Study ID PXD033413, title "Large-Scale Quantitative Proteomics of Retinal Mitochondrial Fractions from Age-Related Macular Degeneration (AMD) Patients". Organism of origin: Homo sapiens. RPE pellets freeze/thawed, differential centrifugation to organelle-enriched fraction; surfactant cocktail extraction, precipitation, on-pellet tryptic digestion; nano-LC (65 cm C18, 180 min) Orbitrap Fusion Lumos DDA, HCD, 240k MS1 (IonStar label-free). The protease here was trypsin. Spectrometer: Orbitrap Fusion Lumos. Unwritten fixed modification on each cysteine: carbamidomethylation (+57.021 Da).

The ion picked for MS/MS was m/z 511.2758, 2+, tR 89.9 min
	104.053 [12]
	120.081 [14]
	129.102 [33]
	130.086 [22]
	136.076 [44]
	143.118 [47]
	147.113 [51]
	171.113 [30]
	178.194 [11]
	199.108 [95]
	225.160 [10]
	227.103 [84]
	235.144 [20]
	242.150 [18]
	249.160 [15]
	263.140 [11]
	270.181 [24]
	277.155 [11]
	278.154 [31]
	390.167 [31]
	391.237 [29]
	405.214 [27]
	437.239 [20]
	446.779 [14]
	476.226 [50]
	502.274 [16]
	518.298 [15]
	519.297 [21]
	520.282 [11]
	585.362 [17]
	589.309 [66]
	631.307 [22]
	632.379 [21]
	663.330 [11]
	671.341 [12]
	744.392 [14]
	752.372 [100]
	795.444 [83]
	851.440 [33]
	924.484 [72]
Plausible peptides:
#1 GIVYIFN[Ammonia-loss]GR (confidence 0.70)
#2 other (confidence 0.30)
Fragment ions: 752.372: y6+, 589.309: y5+, 476.226: y4+, 143.118: a2+, 136.076: immonium Y, 851.440: y7+, 171.113: b2+, 270.181: b3+, 502.274: precursor-H2O++, 120.081: immonium F